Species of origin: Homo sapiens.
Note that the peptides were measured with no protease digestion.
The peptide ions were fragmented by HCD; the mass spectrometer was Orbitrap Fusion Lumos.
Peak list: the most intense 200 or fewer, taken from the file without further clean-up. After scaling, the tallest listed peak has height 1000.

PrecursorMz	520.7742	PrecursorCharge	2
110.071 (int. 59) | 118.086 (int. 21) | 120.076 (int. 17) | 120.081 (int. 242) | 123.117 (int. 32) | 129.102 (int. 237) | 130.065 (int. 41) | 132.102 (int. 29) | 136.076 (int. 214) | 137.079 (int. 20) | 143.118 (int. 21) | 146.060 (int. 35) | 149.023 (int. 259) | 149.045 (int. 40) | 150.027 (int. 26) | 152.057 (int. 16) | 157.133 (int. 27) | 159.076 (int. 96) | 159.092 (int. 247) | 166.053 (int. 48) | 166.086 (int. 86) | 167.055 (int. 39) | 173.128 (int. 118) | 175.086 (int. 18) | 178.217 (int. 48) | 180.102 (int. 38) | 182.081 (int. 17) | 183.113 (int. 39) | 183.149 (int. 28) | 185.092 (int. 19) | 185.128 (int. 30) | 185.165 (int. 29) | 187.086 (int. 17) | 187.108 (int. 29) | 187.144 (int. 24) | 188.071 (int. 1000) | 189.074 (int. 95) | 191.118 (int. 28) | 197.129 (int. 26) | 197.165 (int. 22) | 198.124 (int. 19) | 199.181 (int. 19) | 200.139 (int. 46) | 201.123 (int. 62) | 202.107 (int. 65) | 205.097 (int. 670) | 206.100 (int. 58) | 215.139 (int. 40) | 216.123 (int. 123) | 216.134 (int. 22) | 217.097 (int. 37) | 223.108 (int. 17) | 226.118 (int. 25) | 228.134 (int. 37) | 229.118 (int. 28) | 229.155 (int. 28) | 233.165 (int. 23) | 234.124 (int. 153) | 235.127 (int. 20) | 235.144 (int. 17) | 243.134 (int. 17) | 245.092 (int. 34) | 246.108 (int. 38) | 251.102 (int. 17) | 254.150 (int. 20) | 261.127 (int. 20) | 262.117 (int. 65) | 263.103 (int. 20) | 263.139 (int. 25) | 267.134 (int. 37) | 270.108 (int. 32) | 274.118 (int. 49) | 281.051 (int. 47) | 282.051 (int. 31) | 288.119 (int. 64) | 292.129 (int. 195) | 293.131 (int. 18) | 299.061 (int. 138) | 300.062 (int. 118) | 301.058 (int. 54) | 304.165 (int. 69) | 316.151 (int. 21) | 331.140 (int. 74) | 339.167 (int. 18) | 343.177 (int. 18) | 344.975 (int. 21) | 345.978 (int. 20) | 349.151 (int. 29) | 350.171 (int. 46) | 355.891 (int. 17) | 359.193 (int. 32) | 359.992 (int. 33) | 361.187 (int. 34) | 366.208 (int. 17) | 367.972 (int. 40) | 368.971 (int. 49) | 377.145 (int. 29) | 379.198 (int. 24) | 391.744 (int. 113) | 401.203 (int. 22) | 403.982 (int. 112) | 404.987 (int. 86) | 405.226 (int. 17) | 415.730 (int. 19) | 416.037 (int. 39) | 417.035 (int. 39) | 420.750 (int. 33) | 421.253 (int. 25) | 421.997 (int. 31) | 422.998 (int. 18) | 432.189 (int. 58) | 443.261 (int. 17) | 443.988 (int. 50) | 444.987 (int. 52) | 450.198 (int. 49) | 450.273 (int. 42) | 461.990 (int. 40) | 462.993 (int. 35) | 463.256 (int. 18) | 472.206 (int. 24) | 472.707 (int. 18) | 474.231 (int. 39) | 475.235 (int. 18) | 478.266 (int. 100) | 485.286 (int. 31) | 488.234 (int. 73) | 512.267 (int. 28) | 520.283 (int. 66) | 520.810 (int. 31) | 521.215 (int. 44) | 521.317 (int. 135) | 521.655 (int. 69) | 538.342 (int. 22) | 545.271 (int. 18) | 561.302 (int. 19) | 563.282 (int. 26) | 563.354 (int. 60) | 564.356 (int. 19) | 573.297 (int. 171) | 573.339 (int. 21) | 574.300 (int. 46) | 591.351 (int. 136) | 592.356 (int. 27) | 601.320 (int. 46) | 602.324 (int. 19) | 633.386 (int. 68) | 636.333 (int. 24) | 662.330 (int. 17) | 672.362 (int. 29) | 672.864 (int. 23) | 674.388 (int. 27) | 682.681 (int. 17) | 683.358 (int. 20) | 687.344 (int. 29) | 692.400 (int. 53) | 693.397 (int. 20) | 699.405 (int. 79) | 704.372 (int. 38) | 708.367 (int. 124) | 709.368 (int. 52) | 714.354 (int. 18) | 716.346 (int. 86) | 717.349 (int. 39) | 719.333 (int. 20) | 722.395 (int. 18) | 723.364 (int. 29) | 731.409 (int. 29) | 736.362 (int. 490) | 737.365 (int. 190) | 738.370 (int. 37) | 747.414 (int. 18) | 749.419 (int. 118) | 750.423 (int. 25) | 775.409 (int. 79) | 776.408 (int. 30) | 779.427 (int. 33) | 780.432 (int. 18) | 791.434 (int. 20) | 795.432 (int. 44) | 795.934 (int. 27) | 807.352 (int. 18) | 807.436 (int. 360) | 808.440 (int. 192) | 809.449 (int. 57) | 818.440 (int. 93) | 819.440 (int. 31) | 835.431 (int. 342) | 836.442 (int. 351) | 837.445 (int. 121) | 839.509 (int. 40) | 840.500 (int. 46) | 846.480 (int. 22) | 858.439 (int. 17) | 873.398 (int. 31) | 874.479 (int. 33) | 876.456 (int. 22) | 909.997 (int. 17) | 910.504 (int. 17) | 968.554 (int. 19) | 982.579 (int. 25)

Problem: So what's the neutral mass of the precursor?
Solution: By the relation M = (m/z − 1.00728) × 2, M is 1039.534 Da.

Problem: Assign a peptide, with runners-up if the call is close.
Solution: KSYVITGSW
Reliability: 0.99
Competing matches: none in contention

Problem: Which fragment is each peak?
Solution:
ion	m/z
y1	205.097
y2	292.129
y3	349.151
y4	450.198
y5	563.282
b2	216.134
b3	379.198
b4	478.266
b5	591.351
b6	692.400
b7	749.419
y1-H2O	187.086
y2-H2O	274.118
y3-H2O	331.140
y4-H2O	432.189
y5-H2O	545.271
b2-H2O	198.124
b3-H2O	361.187
b5-H2O	573.339
b6-H2O	674.388
b7-H2O	731.409
b7-H2O²⁺	366.208
b8-H2O	818.440
a4	450.273
a5	563.354
int. TGS	246.108
int. SYV	350.171
int. ITGS	359.193
int. SYVI	463.256
imm. Y	136.076
imm. W	159.092
imm. Y M+1	137.079
y1 M+1	206.100
y2 M+1	293.131
a5 M+1	564.356
b5 M+1	592.356
b6 M+1	693.397
b7 M+1	750.423
b8-H2O M+1	819.440